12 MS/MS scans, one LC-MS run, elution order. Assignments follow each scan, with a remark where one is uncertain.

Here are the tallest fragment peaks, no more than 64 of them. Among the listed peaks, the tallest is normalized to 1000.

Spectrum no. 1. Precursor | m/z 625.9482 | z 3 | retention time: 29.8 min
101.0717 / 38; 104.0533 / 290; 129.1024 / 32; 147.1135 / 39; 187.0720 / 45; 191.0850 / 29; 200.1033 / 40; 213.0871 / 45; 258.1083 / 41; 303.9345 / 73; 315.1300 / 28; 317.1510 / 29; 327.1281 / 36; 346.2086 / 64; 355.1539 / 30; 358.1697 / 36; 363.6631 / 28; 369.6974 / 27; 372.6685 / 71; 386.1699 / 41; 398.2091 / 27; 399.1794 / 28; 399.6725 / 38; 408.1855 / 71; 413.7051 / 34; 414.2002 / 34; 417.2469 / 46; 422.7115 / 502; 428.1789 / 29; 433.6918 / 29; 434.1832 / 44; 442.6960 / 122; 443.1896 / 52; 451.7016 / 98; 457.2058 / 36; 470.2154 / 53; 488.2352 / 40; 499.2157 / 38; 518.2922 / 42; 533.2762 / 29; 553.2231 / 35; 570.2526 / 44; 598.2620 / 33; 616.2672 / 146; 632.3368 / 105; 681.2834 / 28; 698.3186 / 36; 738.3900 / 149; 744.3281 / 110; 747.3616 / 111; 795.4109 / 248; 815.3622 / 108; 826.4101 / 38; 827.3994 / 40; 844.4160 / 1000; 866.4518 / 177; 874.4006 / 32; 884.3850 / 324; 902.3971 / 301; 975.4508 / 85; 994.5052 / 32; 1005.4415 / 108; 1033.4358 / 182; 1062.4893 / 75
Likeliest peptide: none found

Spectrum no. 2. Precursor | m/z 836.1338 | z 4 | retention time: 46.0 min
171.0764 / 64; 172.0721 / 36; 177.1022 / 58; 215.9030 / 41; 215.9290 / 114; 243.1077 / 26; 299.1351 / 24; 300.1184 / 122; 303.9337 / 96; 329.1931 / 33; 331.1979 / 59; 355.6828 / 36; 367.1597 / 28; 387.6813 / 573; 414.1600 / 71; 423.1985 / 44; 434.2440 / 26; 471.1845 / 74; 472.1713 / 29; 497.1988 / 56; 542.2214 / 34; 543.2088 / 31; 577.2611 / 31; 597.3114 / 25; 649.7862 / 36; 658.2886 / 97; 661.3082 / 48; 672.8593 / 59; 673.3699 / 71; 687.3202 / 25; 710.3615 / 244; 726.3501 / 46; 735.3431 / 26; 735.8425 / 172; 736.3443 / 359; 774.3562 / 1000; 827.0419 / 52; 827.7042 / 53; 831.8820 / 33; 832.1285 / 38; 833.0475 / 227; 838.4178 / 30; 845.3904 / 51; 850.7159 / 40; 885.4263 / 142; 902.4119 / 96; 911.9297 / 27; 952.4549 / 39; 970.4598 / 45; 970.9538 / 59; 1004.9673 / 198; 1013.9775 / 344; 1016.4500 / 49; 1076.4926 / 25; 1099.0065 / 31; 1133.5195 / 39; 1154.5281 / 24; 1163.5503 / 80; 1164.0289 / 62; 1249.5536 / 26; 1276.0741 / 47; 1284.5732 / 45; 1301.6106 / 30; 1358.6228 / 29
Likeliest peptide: GFSGLDGAKGDAGPAGPKGEP[+15.9949]GSP[+15.9949]GENGAP[+15.9949]GQM[+15.9949]GPR (tentative)
Peak identities: 171.0764 int(P[+15.9949]G), 172.0721 int(NG), 177.1022 a2, 243.1077 int(NGA), 299.1351 int(P[+15.9949]GQ), 300.1184 int(GEP[+15.9949]), 329.1931 y3, 355.6828 y7-CH4SO++, 387.6813 y7++, 414.1600 int(P[+15.9949]GEN), 423.1985 y8++, 471.1845 int(P[+15.9949]GENG), 542.2214 int(P[+15.9949]GENGA), 577.2611 b6, 597.3114 y6-CH4SO, 658.2886 y13++, 661.3082 y6, 710.3615 y7-CH4SO, 774.3562 y7, 831.8820 prec-NH3++++, 832.1285 prec-NH3++++ iso1, 833.0475 b28+++, 838.4178 y9-CH4SO, 845.3904 y8, 885.4263 b20++, 902.4119 y9, 952.4549 y10-CH4SO, 970.4598 b22++, 970.9538 b22++ iso1, 1004.9673 b23-H2O++, 1013.9775 b23++, 1016.4500 y10, 1076.4926 b12, 1099.0065 b25++, 1133.5195 b13, 1154.5281 b26-H2O++, 1276.0741 b29-NH3++, 1284.5732 b29++, 1301.6106 b15, 1358.6228 b16

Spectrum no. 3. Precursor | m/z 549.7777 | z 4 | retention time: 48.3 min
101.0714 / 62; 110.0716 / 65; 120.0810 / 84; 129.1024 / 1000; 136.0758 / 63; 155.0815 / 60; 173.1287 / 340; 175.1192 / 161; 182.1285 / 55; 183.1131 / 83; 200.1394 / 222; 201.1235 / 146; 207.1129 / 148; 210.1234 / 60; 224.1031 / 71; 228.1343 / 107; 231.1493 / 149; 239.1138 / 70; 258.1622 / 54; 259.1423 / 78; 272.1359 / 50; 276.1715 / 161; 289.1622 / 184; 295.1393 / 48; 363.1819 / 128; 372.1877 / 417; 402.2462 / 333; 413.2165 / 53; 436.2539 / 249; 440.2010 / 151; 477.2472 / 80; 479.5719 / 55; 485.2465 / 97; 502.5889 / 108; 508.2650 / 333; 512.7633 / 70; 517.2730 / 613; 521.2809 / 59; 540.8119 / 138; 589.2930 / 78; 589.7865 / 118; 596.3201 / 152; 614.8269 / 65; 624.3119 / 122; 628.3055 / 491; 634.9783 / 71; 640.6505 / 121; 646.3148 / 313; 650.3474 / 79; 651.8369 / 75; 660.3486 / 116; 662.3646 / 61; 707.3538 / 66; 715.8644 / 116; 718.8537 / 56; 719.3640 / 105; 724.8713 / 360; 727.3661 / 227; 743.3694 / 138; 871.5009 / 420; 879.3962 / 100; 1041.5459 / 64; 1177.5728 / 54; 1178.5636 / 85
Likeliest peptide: KFPGIKHEYQAN[-17.0265]GPEDLNR (leaning)
Peak identities: 101.0714 imm Q, 110.0716 imm H, 120.0810 imm F, 136.0758 imm Y, 155.0815 int(PG), 175.1192 y1, 200.1394 int(LN-CO), 207.1129 b4-NH3++, 228.1343 int(LN), 258.1622 b2-H2O, 259.1423 y4++, 272.1359 y2-NH3, 276.1715 b2, 289.1622 y2, 363.1819 y6-H2O++, 372.1877 y6++, 402.2462 y3, 413.2165 b4-NH3, 440.2010 y8-H2O++, 485.2465 b13+++, 517.2730 y4, 614.8269 b10++, 628.3055 y5-H2O, 646.3148 y5, 650.3474 b11++, 662.3646 int(PGIKHE), 718.8537 b13-NH3++, 727.3661 b13++, 743.3694 y6, 879.3962 y8-H2O

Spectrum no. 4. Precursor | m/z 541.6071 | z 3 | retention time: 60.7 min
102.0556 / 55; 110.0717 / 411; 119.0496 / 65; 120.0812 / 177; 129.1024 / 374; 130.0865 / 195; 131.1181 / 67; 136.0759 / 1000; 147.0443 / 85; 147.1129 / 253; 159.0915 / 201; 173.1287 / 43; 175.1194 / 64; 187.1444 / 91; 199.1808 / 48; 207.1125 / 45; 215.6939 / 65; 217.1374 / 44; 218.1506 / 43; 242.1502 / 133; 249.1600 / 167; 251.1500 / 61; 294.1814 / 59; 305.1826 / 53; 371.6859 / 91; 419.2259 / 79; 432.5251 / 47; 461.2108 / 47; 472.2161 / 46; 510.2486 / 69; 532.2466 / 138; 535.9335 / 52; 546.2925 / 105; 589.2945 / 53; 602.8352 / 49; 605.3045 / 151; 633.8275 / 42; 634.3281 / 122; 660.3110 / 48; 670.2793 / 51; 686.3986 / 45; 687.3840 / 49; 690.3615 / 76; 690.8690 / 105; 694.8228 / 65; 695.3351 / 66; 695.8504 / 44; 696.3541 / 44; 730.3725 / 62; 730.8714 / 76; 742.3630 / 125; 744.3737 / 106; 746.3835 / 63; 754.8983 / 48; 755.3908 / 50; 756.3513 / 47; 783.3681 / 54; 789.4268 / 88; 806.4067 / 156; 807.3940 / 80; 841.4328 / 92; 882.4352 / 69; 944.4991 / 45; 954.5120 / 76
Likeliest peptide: YSGE[-18.0106]LHLVHWNSAK (tentative) or YS[-18.0106]GELHLVHWNSAK (tentative)
Same sequence; the site is what is uncertain.
Peak identities (top candidate): 110.0717 imm H, 129.1024 y1-H2O, 130.0865 y1-NH3, 136.0759 imm Y, 147.1129 y1, 159.0915 imm W, 218.1506 y2, 251.1500 int(LH), 305.1826 y3, 371.6859 y6++, 419.2259 y4, 532.2466 b5, 535.9335 prec-NH3+++, 546.2925 y9++, 602.8352 y10++, 605.3045 y5, 694.8228 b12-NH3++, 730.3725 y13++, 730.8714 y13++ iso1, 742.3630 y6, 841.4328 y7, 954.5120 y8

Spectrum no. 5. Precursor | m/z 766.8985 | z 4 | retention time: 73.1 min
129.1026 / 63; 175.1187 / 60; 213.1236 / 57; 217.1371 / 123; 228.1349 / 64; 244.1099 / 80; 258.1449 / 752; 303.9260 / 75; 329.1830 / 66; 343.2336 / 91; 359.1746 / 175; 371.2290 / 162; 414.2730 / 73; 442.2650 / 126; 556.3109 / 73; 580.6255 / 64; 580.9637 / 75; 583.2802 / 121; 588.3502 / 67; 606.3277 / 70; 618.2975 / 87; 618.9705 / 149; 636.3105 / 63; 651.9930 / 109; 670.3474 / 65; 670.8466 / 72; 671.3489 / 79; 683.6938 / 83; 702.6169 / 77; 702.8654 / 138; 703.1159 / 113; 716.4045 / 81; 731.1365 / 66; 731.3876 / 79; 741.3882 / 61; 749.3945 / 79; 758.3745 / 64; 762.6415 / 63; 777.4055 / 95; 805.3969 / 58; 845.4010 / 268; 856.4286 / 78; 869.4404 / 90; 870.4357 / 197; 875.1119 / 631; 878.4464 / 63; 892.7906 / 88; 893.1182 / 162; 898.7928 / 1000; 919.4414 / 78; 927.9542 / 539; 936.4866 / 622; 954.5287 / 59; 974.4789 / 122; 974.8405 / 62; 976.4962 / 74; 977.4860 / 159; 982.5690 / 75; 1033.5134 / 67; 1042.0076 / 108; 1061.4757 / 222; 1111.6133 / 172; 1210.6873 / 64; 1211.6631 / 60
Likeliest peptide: SGLLAGDRLVEVN[+0.9840]GENVEKETHQQVVSR (confident)
Bond coverage: 13 of 27; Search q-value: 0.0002
Peak identities: 175.1187 y1, 228.1349 int(QV), 258.1449 b3, 343.2336 a4, 371.2290 b4, 414.2730 a5, 442.2650 b5, 556.3109 b11++, 580.6255 y15+++, 580.9637 y15+++ iso1, 588.3502 y5, 606.3277 y10++, 618.9705 y16+++, 651.9930 y17+++, 670.8466 y11++, 671.3489 y11++ iso1, 702.6169 y25++++, 702.8654 y25++++ iso1, 703.1159 y25++++ iso2, 716.4045 y6, 762.6415 prec-NH3++++, 777.4055 y13++, 870.4357 y15++, 875.1119 y23+++, 898.7928 y24+++, 919.4414 y16-NH3++, 927.9542 y16++, 936.4866 y25+++, 977.4860 y17++, 982.5690 b10, 1042.0076 y18++, 1111.6133 b11, 1210.6873 b12, 1211.6631 y10

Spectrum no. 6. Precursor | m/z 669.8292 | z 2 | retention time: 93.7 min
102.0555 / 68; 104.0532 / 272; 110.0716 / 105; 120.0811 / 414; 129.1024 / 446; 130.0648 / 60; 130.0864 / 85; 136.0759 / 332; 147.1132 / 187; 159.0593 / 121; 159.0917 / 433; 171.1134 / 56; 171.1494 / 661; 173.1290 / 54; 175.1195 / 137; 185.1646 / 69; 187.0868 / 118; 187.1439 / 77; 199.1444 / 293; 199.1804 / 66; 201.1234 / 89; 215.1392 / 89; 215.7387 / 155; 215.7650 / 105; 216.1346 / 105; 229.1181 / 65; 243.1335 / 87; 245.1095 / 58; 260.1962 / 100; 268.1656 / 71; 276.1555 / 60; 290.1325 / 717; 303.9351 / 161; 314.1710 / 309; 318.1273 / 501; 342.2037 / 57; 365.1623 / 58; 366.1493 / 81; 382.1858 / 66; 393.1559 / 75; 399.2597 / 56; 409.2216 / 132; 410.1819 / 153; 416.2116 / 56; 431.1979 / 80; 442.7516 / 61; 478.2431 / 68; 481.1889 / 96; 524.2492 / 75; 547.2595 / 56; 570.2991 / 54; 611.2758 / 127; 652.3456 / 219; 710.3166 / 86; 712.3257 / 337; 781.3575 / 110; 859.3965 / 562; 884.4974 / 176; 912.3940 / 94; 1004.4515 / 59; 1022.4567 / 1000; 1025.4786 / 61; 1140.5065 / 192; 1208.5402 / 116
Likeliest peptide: VVDLMAYMAS[-18.0106]KE (leaning)
Peak identities: 102.0555 imm E, 104.0532 imm M, 136.0759 imm Y, 171.1494 a2, 199.1444 b2, 276.1555 y2, 314.1710 b3, 366.1493 int(MAY), 416.2116 y4, 431.1979 int(DLMA), 547.2595 y5, 710.3166 y6, 781.3575 y7, 912.3940 y8, 1025.4786 y9, 1140.5065 y10

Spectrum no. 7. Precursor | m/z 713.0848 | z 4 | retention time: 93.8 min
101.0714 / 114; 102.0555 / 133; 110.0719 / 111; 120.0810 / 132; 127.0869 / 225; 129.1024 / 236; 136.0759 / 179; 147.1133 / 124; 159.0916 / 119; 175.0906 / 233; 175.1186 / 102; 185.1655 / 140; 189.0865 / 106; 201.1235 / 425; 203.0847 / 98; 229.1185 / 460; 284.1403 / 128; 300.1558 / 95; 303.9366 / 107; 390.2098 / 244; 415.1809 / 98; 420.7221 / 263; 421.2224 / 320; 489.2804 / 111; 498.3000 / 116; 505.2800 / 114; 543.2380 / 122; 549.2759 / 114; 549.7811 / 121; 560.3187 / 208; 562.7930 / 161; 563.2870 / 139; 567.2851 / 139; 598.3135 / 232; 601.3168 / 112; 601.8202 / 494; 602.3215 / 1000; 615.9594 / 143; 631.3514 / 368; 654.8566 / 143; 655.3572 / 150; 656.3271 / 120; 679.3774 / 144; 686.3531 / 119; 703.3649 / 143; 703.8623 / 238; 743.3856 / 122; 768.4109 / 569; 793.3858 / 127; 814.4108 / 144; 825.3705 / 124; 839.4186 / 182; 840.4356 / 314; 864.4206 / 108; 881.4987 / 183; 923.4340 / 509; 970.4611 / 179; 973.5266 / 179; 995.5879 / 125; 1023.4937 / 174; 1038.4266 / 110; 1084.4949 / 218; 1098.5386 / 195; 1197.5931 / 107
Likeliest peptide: VLQ[+0.9840]EDKDHWDDVKEEMTSALATMR isolated at M+1 (doubtful) or MPSSASM[+15.9949]SHHHSSGLRSSISSTSYRR (doubtful) or VLQEDKDHWDDVKEEMTSALATMR isolated at M+2 (doubtful)
Peak identities (top candidate): 102.0555 imm E, 110.0719 imm H, 159.0916 imm W, 175.1186 y1, 185.1655 a2

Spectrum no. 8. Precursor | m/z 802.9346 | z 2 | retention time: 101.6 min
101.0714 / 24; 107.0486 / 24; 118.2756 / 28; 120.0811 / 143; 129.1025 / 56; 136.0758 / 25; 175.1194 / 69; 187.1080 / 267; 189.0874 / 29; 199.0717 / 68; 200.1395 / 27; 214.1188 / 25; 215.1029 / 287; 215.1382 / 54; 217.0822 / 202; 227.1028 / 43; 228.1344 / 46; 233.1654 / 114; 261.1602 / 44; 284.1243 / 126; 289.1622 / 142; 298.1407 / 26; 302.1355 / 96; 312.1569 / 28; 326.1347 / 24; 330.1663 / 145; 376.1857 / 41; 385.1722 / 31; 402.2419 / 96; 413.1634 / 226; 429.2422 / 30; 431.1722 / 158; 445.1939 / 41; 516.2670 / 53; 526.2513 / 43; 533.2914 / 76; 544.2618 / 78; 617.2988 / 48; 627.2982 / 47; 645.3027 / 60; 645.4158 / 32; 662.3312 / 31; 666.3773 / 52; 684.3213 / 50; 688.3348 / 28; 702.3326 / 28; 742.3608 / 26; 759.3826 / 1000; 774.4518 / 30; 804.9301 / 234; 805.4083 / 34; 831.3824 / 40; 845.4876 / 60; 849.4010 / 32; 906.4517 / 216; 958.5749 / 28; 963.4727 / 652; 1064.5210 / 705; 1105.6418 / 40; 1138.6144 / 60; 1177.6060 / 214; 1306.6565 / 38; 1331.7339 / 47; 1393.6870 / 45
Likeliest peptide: no confident match

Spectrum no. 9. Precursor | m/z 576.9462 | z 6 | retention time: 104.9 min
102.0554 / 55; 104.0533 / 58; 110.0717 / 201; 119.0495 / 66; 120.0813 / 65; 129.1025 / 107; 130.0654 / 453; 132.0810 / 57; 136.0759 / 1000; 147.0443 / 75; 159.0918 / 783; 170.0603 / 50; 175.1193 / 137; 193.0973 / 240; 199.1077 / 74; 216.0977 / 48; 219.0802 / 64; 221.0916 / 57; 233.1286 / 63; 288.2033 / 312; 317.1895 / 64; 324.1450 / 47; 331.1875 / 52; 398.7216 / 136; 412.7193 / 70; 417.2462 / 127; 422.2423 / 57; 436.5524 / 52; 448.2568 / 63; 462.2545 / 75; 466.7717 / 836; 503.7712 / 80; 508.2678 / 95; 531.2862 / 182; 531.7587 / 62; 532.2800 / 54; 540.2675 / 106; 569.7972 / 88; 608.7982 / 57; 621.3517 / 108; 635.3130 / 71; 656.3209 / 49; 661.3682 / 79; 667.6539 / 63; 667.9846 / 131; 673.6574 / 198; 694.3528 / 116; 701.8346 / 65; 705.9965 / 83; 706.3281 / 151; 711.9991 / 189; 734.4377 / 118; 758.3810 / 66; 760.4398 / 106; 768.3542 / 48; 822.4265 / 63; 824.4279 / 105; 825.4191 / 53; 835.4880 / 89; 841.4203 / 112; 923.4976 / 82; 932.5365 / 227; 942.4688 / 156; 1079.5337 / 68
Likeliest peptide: YPIEHGVVTNWDDMEKIWYHTFYNELR isolated at M+1 (fairly confident)
Bond coverage: 8 of 26; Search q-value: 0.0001; From protein: Beta-actin-like protein 2 (Actbl2, Q8BFZ3); Location: 70-96
Peak identities: 102.0554 imm E, 104.0533 imm M, 110.0717 imm H, 120.0813 imm F, 136.0759 imm Y, 159.0918 imm W, 175.1193 y1, 216.0977 int(TN), 233.1286 a2, 288.2033 y2, 417.2462 y3, 531.2862 y4, 531.7587 y8-NH3++, 540.2675 y8++, 694.3528 y5, 841.4203 y6, 942.4688 y7, 1079.5337 y8

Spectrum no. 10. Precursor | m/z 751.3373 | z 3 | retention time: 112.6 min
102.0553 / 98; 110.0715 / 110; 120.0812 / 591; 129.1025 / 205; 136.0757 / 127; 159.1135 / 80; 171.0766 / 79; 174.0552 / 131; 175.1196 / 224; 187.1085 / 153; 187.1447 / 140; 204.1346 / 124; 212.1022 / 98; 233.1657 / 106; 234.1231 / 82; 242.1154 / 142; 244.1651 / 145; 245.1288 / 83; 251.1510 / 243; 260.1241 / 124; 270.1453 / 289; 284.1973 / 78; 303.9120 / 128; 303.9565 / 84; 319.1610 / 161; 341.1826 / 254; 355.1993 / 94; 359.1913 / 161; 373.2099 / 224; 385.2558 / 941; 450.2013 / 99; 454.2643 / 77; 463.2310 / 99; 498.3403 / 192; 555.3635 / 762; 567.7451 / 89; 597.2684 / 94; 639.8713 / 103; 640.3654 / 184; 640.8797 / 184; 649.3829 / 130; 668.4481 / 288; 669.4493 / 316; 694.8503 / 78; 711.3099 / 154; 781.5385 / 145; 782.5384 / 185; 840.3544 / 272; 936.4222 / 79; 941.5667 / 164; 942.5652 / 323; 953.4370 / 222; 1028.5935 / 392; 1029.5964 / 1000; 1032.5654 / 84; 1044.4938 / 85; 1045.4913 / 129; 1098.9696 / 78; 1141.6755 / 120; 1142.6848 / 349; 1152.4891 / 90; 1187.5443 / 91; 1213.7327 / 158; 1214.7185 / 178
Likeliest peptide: LHPDPGTW[+31.9898]ESFLENFMDGK (fairly confident)
Bond coverage: 12 of 18; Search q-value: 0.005
Peak identities: 102.0553 imm E, 110.0715 imm H, 120.0812 imm F, 129.1025 y1-H2O, 187.1085 y2-NH3, 204.1346 y2, 251.1510 b2, 319.1610 y3, 450.2013 y4, 463.2310 b4, 567.7451 b10-H2O++, 597.2684 y5, 711.3099 y6, 840.3544 y7, 936.4222 b8, 953.4370 y8, 1152.4891 b10, 1187.5443 y10

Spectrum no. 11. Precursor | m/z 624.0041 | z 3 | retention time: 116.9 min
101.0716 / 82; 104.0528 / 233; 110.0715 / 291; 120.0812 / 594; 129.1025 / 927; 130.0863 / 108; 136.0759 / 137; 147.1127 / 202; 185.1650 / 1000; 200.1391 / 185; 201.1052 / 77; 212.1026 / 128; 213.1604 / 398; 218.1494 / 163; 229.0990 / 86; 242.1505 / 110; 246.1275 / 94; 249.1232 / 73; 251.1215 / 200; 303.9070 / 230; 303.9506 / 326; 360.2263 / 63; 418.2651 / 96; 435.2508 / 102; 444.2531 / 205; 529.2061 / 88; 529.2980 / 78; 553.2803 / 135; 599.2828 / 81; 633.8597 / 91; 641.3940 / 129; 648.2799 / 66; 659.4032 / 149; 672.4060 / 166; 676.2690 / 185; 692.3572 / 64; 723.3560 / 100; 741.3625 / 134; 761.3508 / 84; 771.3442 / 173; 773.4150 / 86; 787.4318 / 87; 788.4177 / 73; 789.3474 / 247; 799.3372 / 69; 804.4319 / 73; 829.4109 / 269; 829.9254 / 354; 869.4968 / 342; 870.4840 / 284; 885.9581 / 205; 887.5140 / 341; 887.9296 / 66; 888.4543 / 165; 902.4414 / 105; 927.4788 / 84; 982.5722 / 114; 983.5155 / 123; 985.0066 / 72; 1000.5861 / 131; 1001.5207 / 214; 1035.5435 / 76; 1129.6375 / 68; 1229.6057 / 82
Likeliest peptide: no confident match

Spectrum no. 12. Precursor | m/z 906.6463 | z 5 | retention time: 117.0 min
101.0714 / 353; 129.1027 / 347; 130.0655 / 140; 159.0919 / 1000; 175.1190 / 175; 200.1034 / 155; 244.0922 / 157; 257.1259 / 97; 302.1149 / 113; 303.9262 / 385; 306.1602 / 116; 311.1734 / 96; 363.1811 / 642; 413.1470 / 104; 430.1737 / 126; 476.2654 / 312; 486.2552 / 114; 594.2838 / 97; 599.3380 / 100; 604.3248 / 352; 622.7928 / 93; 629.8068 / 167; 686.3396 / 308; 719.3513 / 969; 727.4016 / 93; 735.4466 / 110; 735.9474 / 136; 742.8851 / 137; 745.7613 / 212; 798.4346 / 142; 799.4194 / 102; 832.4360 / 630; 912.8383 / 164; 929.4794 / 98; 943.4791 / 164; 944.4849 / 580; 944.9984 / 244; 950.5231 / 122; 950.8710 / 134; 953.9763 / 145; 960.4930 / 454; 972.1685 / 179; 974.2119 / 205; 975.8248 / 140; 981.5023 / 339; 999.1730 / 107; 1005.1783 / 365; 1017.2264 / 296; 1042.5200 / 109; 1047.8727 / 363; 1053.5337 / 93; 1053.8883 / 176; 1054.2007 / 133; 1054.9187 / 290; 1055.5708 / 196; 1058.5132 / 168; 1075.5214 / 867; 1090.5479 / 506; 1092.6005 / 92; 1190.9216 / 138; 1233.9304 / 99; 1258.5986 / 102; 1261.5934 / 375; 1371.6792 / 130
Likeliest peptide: no peptide assigned

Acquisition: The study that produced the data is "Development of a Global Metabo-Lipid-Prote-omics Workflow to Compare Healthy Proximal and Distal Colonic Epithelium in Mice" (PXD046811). Sample: Mus musculus. Sample details: genotype: wild type; health: healthy. Protein cleavage by trypsin. The instrument in this experiment was Q Exactive HF-X; ions were fragmented by HCD.